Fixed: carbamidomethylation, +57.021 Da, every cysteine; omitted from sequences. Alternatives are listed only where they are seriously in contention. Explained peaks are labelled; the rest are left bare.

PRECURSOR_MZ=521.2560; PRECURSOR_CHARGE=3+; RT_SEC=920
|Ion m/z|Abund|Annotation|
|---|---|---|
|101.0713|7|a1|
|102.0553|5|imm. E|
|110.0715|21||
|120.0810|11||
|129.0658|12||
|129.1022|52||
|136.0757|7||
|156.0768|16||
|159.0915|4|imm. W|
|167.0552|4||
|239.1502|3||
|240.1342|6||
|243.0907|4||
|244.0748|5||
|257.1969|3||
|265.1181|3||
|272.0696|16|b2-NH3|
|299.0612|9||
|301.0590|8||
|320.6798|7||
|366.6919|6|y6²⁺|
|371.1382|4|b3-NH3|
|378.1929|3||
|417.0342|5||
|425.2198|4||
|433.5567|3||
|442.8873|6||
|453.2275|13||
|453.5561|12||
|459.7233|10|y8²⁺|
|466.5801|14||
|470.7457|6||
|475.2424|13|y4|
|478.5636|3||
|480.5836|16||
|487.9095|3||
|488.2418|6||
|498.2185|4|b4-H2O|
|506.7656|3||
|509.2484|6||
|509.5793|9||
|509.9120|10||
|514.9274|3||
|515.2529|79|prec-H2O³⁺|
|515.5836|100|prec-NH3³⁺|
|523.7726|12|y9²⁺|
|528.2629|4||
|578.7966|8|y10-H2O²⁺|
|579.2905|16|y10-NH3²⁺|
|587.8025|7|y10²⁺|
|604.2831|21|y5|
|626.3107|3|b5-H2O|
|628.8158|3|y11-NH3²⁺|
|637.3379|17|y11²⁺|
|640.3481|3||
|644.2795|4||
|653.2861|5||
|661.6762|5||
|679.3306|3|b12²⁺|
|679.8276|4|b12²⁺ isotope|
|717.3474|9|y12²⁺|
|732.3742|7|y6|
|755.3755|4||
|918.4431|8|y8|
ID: QCVQKGEKEGRGW
Estimated confidence: 99%
Mods: only the fixed ones
Theoretical neutral mass: 1560.7467 Da
Share of listed intensity explained: 53%
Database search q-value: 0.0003
Organism: Homo sapiens
Measured neutral mass: 1560.746 Da
Stretches of unproven order: G6-E7, G10-G12

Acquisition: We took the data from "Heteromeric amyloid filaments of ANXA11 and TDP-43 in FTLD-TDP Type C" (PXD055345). The biological source of the sample is Homo sapiens. Conditions of this sample: material: prefrontal cortex, sarkosyl-insoluble filament extract; clinical group: FTLD-TDP type C; extract: sarkosyl-insoluble, chymotrypsin digest; fraction: 1. The digesting enzyme was chymotrypsin. Mass spectrometer Q Exactive Plus, fragmentation HCD.